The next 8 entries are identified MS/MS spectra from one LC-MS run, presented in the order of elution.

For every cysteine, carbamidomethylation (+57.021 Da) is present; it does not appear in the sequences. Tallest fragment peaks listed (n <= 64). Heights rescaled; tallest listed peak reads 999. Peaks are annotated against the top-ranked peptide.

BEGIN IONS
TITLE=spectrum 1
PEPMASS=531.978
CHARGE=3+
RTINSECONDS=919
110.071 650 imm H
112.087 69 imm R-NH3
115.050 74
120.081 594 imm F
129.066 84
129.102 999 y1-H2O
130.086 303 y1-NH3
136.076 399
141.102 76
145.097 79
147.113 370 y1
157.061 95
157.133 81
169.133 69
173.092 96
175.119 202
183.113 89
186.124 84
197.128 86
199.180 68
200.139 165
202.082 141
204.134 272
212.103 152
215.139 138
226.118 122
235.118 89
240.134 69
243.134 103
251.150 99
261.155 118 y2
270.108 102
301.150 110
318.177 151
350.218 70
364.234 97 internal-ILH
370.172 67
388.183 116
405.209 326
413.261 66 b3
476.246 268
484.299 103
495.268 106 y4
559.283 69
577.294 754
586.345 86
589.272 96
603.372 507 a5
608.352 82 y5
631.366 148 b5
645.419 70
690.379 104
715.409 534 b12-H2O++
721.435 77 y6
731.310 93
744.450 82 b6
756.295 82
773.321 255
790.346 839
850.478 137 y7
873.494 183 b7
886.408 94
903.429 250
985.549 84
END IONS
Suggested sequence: RKQFALEILHPNK, 99%
Looks chimeric with: NSYRPGDIITASNGK, 3+, precursor 531.61. Ions: 202.082 [b2]; 204.134 [y2]; 318.177 [y3]; 405.209 [y4]; 476.246 [y5]; 577.294 [y6]; 690.379 [y7]; 790.346 [b7]; 903.429 [b8]

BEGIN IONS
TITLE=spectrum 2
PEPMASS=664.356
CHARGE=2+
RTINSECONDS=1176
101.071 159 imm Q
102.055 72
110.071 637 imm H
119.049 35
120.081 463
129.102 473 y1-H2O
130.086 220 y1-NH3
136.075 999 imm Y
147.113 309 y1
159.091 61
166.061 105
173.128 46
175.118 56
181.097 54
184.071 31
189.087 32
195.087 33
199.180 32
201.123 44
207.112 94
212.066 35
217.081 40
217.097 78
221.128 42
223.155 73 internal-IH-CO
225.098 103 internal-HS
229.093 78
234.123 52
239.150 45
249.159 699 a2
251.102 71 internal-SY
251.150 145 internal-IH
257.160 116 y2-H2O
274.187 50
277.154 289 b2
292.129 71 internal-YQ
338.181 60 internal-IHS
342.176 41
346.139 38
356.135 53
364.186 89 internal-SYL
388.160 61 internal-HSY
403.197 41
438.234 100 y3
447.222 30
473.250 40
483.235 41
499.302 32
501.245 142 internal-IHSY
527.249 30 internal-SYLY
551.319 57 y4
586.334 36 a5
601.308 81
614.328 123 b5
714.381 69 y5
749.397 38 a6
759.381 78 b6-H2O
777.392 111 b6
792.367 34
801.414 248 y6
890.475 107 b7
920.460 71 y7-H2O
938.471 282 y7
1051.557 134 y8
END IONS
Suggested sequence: YIIHSYLYQK, 99%

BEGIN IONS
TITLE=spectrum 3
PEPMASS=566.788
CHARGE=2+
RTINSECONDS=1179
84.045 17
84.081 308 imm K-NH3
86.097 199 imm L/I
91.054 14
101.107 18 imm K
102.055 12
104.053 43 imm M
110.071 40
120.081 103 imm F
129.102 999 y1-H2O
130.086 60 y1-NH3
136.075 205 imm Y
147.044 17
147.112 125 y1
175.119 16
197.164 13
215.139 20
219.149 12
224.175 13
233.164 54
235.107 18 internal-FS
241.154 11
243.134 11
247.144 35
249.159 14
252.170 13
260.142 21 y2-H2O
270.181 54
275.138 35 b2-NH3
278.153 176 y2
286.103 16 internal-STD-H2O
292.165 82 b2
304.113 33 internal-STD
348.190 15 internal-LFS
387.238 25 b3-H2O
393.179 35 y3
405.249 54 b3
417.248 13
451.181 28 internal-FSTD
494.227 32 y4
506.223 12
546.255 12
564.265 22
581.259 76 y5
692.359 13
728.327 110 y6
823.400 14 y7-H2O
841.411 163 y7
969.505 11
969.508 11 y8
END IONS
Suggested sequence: YKLFSTDMK, 99%

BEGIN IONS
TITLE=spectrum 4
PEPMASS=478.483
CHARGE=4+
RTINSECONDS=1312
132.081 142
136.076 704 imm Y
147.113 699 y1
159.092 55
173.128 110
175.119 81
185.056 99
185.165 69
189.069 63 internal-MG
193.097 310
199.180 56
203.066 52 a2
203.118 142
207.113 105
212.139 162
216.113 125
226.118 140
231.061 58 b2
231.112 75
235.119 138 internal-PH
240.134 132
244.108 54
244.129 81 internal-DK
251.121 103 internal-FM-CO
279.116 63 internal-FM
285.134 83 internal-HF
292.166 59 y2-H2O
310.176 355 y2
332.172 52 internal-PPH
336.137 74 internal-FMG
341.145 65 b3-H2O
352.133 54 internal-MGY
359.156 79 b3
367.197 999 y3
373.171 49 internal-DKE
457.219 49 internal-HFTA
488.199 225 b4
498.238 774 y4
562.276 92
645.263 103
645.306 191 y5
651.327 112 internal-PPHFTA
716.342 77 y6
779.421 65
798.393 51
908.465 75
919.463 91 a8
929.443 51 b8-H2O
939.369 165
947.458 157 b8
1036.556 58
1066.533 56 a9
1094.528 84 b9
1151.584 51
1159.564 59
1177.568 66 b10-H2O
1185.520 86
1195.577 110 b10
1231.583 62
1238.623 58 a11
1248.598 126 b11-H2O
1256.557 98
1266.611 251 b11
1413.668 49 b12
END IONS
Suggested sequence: DDKEKPPHFTAFMGYK, 99%

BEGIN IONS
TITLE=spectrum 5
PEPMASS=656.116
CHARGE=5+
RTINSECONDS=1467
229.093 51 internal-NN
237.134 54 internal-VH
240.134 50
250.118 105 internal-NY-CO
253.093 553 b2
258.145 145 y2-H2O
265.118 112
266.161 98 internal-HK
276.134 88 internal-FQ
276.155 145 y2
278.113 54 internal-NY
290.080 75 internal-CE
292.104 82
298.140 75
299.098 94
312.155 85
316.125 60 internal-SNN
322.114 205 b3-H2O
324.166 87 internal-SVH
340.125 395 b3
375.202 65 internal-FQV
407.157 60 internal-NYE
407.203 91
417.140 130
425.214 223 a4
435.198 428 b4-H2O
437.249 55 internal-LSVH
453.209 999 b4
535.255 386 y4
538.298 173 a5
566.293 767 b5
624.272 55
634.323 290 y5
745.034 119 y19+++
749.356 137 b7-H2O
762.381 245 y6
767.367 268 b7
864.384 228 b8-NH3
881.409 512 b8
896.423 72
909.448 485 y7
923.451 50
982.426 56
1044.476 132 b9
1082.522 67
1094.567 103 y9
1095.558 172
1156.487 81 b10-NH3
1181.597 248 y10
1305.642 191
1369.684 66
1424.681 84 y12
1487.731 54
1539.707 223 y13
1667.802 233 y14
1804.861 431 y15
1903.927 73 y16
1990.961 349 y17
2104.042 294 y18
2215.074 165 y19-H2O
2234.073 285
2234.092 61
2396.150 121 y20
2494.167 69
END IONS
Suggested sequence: HDSILSNNYELSVHKDNESGKFQVVCEK, 99%

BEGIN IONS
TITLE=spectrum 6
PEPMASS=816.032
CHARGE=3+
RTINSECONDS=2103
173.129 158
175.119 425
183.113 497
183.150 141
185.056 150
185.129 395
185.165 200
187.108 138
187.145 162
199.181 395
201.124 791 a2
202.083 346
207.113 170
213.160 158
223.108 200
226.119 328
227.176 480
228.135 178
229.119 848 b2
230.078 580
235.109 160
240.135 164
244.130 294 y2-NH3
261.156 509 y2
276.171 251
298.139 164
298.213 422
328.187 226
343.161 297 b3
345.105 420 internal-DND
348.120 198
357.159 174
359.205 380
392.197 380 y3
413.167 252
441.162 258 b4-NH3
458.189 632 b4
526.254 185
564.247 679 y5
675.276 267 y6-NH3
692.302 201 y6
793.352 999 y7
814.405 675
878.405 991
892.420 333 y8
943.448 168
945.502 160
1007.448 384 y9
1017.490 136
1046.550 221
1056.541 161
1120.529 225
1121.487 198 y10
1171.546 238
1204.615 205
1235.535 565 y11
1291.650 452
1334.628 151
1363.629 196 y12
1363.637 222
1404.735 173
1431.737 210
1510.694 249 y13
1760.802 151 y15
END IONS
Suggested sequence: LDNDLDSYFKNNDVTQGDMNK, 99%

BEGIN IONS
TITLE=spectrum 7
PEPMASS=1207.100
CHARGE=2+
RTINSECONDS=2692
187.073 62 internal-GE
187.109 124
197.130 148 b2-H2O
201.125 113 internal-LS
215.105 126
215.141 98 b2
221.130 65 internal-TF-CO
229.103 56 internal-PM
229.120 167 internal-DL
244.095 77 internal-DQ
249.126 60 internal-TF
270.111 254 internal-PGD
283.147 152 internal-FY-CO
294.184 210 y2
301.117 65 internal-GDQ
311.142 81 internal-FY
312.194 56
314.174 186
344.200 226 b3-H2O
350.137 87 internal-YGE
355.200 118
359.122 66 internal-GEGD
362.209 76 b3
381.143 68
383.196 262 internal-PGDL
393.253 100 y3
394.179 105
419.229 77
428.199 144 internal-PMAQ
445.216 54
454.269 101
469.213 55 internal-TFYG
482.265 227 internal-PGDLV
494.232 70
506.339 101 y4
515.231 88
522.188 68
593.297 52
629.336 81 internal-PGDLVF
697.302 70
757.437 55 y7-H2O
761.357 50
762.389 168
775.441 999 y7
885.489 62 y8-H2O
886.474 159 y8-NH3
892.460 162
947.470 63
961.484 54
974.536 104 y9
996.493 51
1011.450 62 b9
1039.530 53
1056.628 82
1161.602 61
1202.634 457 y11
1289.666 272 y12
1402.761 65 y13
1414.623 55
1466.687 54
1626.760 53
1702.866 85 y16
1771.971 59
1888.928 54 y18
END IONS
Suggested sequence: ITFYGEGDQLSPMAQPGDLVFK, 90%

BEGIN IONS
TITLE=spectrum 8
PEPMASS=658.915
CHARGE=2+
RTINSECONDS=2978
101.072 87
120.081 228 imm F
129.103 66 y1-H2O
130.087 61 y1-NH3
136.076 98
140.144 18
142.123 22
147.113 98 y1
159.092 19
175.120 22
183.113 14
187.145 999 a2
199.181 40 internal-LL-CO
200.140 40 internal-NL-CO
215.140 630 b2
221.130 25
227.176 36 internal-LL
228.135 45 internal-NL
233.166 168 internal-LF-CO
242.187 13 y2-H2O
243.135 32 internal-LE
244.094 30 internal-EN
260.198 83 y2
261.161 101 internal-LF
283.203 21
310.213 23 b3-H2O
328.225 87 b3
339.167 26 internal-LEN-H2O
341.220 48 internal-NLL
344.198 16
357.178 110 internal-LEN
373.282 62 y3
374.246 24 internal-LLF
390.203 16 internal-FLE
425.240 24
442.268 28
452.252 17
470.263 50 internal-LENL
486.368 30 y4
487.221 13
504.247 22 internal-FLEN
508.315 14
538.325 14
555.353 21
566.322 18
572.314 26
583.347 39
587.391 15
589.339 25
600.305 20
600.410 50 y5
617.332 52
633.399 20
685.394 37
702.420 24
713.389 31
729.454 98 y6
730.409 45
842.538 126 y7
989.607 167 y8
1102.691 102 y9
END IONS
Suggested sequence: TLLFLENLLLK, 99%

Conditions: The sample was taken from Plasmodium falciparum 3D7. Co-immunoprecipitation of HA-tagged PfMed31 from P. falciparum 3D7 parasites; bound proteins analysed by LC-MS/MS on a Q Exactive. Sample conditions: strain: 3D7; genotype: PfMed31 HA-tagged; treatment: bait: PfMed31-HA. Digest: trypsin. Acquisition instrument: Q Exactive.